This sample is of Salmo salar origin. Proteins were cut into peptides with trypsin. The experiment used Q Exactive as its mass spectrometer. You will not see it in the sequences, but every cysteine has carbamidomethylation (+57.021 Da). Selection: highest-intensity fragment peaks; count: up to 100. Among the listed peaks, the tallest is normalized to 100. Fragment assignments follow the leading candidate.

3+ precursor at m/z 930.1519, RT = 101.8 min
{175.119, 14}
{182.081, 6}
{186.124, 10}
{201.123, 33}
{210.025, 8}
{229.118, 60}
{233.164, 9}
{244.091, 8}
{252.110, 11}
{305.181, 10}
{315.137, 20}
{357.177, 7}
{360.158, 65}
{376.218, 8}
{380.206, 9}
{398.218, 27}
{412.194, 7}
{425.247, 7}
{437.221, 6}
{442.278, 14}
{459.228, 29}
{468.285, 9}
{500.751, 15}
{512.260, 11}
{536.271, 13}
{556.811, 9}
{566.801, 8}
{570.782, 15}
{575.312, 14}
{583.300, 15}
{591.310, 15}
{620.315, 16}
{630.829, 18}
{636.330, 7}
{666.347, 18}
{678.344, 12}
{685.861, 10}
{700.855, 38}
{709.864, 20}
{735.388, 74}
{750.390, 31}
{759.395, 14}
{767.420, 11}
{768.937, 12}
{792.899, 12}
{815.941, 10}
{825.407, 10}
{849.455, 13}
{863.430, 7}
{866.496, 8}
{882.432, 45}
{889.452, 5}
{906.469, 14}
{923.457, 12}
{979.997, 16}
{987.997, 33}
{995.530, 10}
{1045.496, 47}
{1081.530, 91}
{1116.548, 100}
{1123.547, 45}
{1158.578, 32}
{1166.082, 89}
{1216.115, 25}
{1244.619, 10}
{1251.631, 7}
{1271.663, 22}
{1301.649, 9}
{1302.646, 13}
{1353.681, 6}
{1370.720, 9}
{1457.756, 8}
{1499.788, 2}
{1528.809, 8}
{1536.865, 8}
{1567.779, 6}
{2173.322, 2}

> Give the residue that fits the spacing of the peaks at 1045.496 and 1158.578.
The gap comes to 113.082. The residue that fits is leucine or isoleucine (L/I), residue mass 113.084.

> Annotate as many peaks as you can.
305.18 [y3], 376.22 [y4], 591.31 [y6], 678.34 [y7], 825.41 [y8], 882.43 [y9], 1045.50 [y10], 1158.58 [y11], 1271.66 [y12], 636.33 [y12++], 1370.72 [y13], 685.86 [y13++], 1457.76 [y14], 1528.81 [y15], 398.22 [b3], 512.26 [b4], 583.30 [b5], 767.42 [b7], 866.50 [b8], 995.53 [b9], 566.80 [b10++], 630.83 [b11++], 666.35 [b12++], 709.86 [b13++], 759.40 [b14++], 815.94 [b15++], 201.12 [y2-NH3], 570.78 [y11-H2O++], 380.21 [b3-H2O], 750.39 [b7-NH3], 849.46 [b8-NH3], 700.86 [b13-H2O++], 1499.79 [b14-H2O], 233.16 [a2]

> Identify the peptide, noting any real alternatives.
FIHNALAVEHQASVIIYGFSSQASAK (prob. 0.99)

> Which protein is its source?
Apolipoprotein B-100 isoform X1 (apobb.1, A0A1S3M8X5), residues 2672 to 2697; it is shared, with other genes numbering 1.

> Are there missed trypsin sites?
No missed sites.

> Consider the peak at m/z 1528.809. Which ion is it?
m/z: 1528.809 | Ion: y15 | Description: the last 15 residues (ASVIIYGFSSQASAK), charge 1+